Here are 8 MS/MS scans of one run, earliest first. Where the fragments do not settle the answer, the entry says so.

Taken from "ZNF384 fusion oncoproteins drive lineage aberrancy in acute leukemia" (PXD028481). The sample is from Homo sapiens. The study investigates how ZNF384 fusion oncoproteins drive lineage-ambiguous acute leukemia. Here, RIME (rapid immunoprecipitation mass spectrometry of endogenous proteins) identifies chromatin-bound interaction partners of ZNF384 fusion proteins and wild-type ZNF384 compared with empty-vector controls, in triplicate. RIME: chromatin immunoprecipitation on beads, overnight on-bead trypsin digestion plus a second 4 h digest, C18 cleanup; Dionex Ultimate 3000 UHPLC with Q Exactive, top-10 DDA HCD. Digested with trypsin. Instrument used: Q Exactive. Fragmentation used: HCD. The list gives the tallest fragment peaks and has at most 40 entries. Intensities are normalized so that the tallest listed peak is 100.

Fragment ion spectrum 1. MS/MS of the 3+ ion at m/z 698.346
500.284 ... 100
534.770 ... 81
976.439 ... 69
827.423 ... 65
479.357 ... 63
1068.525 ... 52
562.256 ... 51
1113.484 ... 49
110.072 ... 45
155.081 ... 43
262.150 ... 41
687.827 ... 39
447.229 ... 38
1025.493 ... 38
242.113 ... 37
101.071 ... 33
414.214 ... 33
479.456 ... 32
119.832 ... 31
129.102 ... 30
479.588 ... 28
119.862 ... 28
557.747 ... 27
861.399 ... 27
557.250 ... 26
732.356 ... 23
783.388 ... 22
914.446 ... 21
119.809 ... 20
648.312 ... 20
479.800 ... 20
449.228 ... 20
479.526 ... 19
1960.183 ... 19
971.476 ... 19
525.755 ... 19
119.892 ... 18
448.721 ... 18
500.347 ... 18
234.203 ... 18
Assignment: N[Deamidated]QKPSQVNGAPGSPTEPAGQK (0.45); alternatively NQ[Deamidated]KPSQVNGAPGSPTEPAGQK (0.20); alternatively NQKPSQVN[Deamidated]GAPGSPTEPAGQK (0.15); alternatively NQKPSQ[Deamidated]VNGAPGSPTEPAGQK (0.10); alternatively something unlisted (0.10)
What each peak is (first sequence): 500.284 (y5), 827.423 (y8), 414.214 (y8++), 914.446 (y9), 971.476 (y10), 1068.525 (y11), 534.770 (y11++), 783.388 (b7), 449.228 (b8++), 1025.493 (b10), 129.102 (y1-H2O), 448.721 (y9-H2O++), 525.755 (y11-H2O++), 242.113 (int PGS), 101.071 (imm. Q)

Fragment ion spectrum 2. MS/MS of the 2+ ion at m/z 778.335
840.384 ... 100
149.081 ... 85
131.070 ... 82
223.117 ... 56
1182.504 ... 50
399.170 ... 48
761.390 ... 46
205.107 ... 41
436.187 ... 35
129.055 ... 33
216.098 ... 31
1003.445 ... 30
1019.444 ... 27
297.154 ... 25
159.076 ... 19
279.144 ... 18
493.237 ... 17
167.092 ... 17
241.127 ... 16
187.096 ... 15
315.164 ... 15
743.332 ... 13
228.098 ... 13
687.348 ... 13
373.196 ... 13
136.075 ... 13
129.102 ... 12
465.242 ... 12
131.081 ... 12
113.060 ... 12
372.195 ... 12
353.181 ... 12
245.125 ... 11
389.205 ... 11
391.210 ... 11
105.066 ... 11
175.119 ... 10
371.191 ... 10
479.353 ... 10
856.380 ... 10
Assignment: GTSQYYP[Oxidation]SYSGSSR (0.30); alternatively something unlisted (0.70)
What each peak is: 175.119 (y1), 493.237 (y5), 743.332 (y7), 856.380 (y8), 1019.444 (y9), 1182.504 (y10), 159.076 (b2), 245.125 (y2-NH3), 228.098 (b3-H2O), 131.081 (a2), 136.075 (imm. Y)

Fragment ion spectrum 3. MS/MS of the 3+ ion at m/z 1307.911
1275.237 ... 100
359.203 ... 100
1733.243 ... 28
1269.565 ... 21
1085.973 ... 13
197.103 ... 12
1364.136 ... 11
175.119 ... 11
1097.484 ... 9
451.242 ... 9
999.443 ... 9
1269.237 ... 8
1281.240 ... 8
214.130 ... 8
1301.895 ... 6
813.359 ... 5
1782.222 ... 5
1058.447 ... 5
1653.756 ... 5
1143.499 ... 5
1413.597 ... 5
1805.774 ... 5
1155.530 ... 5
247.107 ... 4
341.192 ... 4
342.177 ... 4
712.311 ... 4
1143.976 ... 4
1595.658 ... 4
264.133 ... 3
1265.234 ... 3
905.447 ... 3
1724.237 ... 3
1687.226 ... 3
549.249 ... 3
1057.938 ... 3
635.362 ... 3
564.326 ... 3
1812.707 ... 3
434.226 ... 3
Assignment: GRPAS[Phospho]LAGAQFGGSGLEDRPSSGSWGSGDQSSSSFDPSR (0.85); alternatively something unlisted (0.15)
What each peak is: 175.119 (y1), 359.203 (y3), 1097.484 (y10), 549.249 (y10++), 1413.597 (y14), 1085.973 (y21++), 1143.499 (y22++), 214.130 (b2), 341.192 (y3-H2O), 342.177 (y3-NH3), 197.103 (b2-NH3), 451.242 (b5-H3PO4), 564.326 (b6-H3PO4), 635.362 (b7-H3PO4), 905.447 (b19-H3PO4++), 1364.136 (b29-H3PO4++), 1275.237 (prec-H3PO4+++), 1301.895 (prec-H2O+++)

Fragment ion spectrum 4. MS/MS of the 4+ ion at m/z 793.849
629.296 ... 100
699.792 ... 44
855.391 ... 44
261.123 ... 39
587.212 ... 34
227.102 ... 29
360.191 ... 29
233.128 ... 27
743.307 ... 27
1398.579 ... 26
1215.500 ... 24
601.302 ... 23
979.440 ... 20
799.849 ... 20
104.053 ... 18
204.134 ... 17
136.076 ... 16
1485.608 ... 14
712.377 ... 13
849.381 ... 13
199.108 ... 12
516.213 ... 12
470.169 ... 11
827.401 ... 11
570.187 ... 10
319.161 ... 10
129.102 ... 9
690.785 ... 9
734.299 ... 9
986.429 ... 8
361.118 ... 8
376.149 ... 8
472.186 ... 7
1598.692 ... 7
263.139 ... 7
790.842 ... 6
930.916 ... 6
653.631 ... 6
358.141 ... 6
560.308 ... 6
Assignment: M[Oxidation]LE[Dehydrated]SGLPEMNDPYVLSPEDDDDHQKDGK (0.55); alternatively M[Oxidation]LESGLPEMND[Dehydrated]PYVLSPEDDDDHQKDGK (0.10); alternatively M[Oxidation]LESGLPE[Dehydrated]MNDPYVLSPEDDDDHQKDGK (0.10); alternatively M[Oxidation]LES[Dehydrated]GLPEMNDPYVLSPEDDDDHQKDGK (0.05); alternatively something unlisted (0.20)
What each peak is (first sequence): 204.134 (y2), 319.161 (y3), 712.377 (y6), 827.401 (y7), 1398.579 (y12), 699.792 (y12++), 1485.608 (y13), 743.307 (y13++), 1598.692 (y14), 799.849 (y14++), 849.381 (y15++), 930.916 (y16++), 979.440 (y17++), 261.123 (b2), 516.213 (b5), 629.296 (b6), 855.391 (b8), 986.429 (b9), 1215.500 (b11), 129.102 (y1-H2O), 690.785 (y12-H2O++), 734.299 (y13-H2O++), 790.842 (y14-H2O++), 601.302 (a6), 199.108 (int PE-CO), 227.102 (int PE), 263.139 (int YV), 358.141 (int PEM), 360.191 (int PYV), 361.118 (int MND), 376.149 (int DPY), 472.186 (int PEMN), 560.308 (int PYVLS), 587.212 (int PEMND), 104.053 (imm. M), 136.076 (imm. Y)

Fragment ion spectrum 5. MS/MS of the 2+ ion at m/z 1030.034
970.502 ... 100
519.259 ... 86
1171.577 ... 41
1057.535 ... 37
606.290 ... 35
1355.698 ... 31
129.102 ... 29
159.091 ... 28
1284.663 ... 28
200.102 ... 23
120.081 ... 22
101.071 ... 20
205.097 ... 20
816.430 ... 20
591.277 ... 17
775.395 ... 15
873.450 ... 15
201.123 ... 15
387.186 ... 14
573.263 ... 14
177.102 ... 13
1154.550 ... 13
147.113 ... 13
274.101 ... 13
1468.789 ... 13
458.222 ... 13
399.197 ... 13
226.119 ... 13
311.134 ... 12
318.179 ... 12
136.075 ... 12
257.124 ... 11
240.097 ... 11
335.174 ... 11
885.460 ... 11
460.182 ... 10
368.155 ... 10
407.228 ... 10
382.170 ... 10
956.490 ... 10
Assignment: GFLSGELALNSPGPLSPSGMK (0.99)
What each peak is: 147.113 (y1), 335.174 (y3), 519.259 (y5), 606.290 (y6), 816.430 (y8), 873.450 (y9), 970.502 (y10), 1057.535 (y11), 1171.577 (y12), 1284.663 (y13), 1355.698 (y14), 1468.789 (y15), 205.097 (b2), 318.179 (b3), 591.277 (b6), 775.395 (b8), 129.102 (y1-H2O), 1154.550 (y12-NH3), 573.263 (b6-H2O), 177.102 (a2), 201.123 (int LS), 274.101 (int SGE), 387.186 (int LSGE), 120.081 (imm. F)

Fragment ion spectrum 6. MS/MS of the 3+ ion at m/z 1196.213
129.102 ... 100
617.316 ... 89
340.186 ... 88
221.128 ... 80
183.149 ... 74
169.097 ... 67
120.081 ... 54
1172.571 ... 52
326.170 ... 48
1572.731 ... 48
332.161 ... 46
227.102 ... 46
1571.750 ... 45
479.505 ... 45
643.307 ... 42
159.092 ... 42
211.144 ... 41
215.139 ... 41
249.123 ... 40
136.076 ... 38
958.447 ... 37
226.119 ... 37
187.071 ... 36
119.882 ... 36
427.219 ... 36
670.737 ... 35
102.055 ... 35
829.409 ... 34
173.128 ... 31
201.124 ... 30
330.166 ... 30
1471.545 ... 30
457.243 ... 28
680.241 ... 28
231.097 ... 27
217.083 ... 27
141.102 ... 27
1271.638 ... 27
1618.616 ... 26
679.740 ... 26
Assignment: HDSEQDNSDN[Deamidated]NTIFVQGLGENVTIESVADYFK (0.30); alternatively HDSEQDNSDNN[Deamidated]TIFVQGLGENVTIESVADYFK (0.25); alternatively HDSEQDN[Deamidated]SDNNTIFVQGLGENVTIESVADYFK (0.25); alternatively HDSEQ[Deamidated]DNSDNNTIFVQGLGENVTIESVADYFK (0.05); alternatively something unlisted (0.15)
What each peak is (first sequence): 457.243 (y3), 643.307 (y5), 829.409 (y7), 958.447 (y8), 1172.571 (y10), 1271.638 (y11), 1571.750 (y14), 679.740 (b12++), 1471.545 (b13), 1618.616 (b14), 129.102 (y1-H2O), 670.737 (b12-H2O++), 330.166 (int IES), 102.055 (imm. E), 120.081 (imm. F), 136.076 (imm. Y), 680.241 (b12++ isotope)

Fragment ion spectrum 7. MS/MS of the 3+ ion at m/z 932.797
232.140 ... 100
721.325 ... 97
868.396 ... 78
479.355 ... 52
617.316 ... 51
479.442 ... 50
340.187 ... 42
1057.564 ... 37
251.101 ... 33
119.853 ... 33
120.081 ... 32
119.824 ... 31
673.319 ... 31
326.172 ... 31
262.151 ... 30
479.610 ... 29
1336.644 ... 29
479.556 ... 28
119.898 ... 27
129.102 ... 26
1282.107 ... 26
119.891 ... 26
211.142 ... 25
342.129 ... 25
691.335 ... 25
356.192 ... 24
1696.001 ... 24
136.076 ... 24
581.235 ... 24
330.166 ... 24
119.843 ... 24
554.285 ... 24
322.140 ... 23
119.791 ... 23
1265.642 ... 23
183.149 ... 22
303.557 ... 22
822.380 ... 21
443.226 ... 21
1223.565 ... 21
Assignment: SYAMQVNQPLQTVLNQLFPGYGN[Deamidated]GR (0.90)
What each peak is: 232.140 (y2), 721.325 (y7), 868.396 (y8), 1223.565 (y11), 1336.644 (y12), 251.101 (b2), 322.140 (b3), 581.235 (b5), 356.192 (int LNQ), 120.081 (imm. F), 136.076 (imm. Y)

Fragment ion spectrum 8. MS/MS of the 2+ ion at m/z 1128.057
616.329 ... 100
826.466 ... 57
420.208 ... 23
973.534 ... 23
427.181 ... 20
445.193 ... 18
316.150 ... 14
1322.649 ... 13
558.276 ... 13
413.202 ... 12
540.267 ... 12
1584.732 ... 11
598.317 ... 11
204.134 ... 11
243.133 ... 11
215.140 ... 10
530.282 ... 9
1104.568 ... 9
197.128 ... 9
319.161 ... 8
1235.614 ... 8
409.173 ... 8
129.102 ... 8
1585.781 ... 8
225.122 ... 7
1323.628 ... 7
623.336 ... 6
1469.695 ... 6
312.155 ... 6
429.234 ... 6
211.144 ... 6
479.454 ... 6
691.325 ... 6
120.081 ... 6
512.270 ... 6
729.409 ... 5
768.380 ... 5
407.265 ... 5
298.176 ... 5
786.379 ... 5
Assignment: ELSDLLDFSMMFPLPVTN[Deamidated]GK (0.99)
What each peak is: 204.134 (y2), 319.161 (y3), 420.208 (y4), 616.329 (y6), 729.409 (y7), 826.466 (y8), 973.534 (y9), 1104.568 (y10), 1235.614 (y11), 1322.649 (y12), 1584.732 (y14), 243.133 (b2), 445.193 (b4), 558.276 (b5), 786.379 (b7), 129.102 (y1-H2O), 598.317 (y6-H2O), 225.122 (b2-H2O), 312.155 (b3-H2O), 427.181 (b4-H2O), 540.267 (b5-H2O), 768.380 (b7-H2O), 215.140 (a2), 530.282 (a5), 197.128 (int PV), 211.144 (int PL), 298.176 (int PVT), 316.150 (int LSD), 407.265 (int PLPV), 413.202 (int PVTN[Deamidated]), 429.234 (int LSDL), 623.336 (int PLPVTN[Deamidated]), 120.081 (imm. F)